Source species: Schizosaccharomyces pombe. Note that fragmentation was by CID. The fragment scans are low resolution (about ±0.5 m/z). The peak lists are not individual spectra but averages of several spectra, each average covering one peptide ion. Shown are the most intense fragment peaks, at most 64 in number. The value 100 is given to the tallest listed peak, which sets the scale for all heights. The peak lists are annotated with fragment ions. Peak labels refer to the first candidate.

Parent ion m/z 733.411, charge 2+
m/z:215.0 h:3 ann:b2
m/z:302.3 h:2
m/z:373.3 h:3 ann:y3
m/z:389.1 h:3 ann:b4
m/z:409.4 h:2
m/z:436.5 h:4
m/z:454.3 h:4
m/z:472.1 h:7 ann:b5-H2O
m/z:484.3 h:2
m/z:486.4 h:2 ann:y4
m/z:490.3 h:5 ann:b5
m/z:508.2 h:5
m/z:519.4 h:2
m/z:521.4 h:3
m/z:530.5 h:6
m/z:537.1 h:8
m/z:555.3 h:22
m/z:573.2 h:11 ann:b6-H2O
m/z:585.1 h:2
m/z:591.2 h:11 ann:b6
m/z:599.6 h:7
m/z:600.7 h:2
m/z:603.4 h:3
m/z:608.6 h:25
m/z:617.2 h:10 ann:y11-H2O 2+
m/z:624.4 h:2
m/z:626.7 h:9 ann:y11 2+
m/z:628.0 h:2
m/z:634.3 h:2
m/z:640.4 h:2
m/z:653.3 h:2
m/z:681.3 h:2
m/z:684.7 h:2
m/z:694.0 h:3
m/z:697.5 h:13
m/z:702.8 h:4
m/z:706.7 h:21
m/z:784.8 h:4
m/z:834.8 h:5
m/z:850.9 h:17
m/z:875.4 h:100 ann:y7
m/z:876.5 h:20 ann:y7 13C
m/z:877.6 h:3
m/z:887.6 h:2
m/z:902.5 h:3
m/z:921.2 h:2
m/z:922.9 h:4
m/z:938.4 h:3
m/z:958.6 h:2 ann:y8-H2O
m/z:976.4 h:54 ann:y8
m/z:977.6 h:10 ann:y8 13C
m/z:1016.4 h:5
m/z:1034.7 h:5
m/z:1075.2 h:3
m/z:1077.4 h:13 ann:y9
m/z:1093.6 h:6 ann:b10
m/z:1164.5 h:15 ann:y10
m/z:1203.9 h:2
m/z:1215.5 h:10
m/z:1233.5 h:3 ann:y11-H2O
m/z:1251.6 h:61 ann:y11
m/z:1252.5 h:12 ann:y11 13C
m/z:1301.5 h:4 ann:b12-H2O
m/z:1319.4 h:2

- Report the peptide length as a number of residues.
  The peptide has 13 residues.

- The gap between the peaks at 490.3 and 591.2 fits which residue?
  Delta = 100.9; match: threonine (T) (residue mass 101.0).

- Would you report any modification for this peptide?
  None to report.

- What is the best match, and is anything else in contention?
  TLSSTTPEYILLK (99%)